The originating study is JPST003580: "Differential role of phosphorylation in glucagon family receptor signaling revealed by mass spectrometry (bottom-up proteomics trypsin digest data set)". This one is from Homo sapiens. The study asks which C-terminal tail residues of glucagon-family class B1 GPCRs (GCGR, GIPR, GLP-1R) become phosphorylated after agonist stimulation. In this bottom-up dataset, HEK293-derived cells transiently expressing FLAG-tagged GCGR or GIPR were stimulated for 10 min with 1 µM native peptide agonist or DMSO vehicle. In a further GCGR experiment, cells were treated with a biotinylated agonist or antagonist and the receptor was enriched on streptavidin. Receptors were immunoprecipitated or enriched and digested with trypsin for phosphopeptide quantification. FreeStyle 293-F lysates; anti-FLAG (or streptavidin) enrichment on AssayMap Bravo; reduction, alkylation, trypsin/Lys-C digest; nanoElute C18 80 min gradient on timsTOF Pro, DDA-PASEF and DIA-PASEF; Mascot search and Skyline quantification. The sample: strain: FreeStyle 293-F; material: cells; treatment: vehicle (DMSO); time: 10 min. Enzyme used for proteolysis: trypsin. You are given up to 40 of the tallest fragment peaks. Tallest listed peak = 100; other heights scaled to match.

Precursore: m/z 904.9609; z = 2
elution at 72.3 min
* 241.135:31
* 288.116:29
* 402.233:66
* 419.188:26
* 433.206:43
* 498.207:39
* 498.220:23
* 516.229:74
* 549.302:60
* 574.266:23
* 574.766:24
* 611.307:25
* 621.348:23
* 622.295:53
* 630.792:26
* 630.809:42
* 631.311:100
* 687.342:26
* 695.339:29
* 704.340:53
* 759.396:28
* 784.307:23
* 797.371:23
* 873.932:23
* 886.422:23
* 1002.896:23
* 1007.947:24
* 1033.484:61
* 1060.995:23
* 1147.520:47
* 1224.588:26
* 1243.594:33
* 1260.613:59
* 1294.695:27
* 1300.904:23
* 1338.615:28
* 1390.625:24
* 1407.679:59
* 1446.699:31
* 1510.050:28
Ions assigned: 402.233 y4, 549.302 y5, 516.229 b5, 886.422 b9, 1033.484 b10, 1147.520 b11, 1260.613 b12, 1407.679 b13, 759.396 y7-NH3, 498.220 b5-H2O, 797.371 b8-H2O, 1243.594 b12-NH3
Candidate peptides:
1. VEGTEPTTAFNLFVGNL [0.90]
Mods: none | Monoisotopic mass: 1807.8992 Da | Matched intensity: 38% | Bonds covered: 6 of 16 | Protein match: Nucleolin (NCL, P19338) | Position in protein: 298-314 | Order not shown by the fragments: V1-E5, P6-A9, V14-L17